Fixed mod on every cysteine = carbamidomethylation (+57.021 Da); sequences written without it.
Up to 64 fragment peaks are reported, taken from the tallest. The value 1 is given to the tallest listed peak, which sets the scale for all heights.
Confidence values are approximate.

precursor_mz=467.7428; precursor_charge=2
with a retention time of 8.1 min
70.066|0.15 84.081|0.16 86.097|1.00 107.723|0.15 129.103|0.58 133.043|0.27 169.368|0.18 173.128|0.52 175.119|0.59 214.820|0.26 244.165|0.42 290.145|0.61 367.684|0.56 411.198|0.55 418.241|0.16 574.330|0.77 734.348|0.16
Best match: LSCGVKN(deam)R
ID confidence: very strong, 99%
PTMs: deamidation on N7; Theoretical neutral mass: 933.4702 Da; Matched intensity: 73%; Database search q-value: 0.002; From protein: Complement factor I (CFI, P05156); Taxon: Homo sapiens
Peak assignments: 84.081 = immonium K-NH3, 86.097 = immonium L/I, 133.043 = immonium C(cam), 173.128 = a2, 175.119 = y1, 290.145 = y2, 367.684 = y6²⁺, 411.198 = y7²⁺, 418.241 = y3, 574.330 = y5

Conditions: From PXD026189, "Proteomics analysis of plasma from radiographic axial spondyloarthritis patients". Taxon: Homo sapiens. Recorded for this sample: material: depleted plasma; treatment: adalimumab; clinical group: axial spondyloarthritis, non-responder. Proteolysis was carried out with trypsin. Measured on Q Exactive HF.